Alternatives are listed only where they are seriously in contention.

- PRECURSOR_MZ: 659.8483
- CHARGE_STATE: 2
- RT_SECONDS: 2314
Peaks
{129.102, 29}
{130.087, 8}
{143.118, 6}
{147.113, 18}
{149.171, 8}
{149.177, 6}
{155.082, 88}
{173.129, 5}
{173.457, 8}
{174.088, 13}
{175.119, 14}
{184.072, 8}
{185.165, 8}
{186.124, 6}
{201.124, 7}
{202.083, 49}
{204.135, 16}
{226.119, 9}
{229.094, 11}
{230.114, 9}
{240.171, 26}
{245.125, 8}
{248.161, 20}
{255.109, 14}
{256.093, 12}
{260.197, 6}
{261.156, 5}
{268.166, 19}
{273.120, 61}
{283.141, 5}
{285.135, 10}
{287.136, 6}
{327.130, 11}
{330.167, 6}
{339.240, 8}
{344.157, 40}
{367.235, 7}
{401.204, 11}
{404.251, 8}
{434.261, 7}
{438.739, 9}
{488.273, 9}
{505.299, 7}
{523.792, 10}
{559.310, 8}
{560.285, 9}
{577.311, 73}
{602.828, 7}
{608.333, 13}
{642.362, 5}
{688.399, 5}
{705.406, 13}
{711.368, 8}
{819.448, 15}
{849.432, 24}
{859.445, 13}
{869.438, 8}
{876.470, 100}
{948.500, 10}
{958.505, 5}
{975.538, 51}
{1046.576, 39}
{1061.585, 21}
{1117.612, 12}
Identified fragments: 175.119 y1 +R | 577.311 y5 | 705.406 y6 +K | 819.448 y7 +N | 876.470 y8 +G | 438.739 y8++ | 975.538 y9 +V | 488.273 y9++ | 1046.576 y10 +A | 523.792 y10++ | 1117.612 y11 +A | 559.310 y11++ | 602.828 y12++ +S | 202.083 b2 +NS | 273.120 b3 +A | 344.157 b4 +A | 560.285 y5-NH3 | 859.445 y8-NH3 | 958.505 y9-NH3 | 184.072 b2-H2O | 255.109 b3-H2O | 256.093 b3-NH3 | 327.130 b4-NH3 | 174.088 a2 | 245.125 a3 | 155.082 int(PG) | 230.114 int(SAA)
First choice: NSAAVGNKPGFTR (high, 99%)
Modifications: none | Chemical formula: C56H91N19O18 | Monoisotopic mass: 1317.6789 Da | Share of listed intensity explained: 64% | Protein match: Ribosome biogenesis GTPase A (ylqF, D5RD51) | Protein positions: 149-161 | Protein's organism: Fusobacterium nucleatum | Order not fixed by the main ion series: P9-T12

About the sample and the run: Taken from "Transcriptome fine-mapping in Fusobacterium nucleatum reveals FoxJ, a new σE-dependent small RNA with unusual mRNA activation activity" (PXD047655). Species sampled: Fusobacterium nucleatum subsp. nucleatum ATCC 23726. Sample conditions: strain: ATCC 23726; material: cells; genome: NZ_CP028109.1. Digestion of the proteins employed trypsin. Mass spectrometer: Orbitrap Fusion. Fragmentation method: HCD.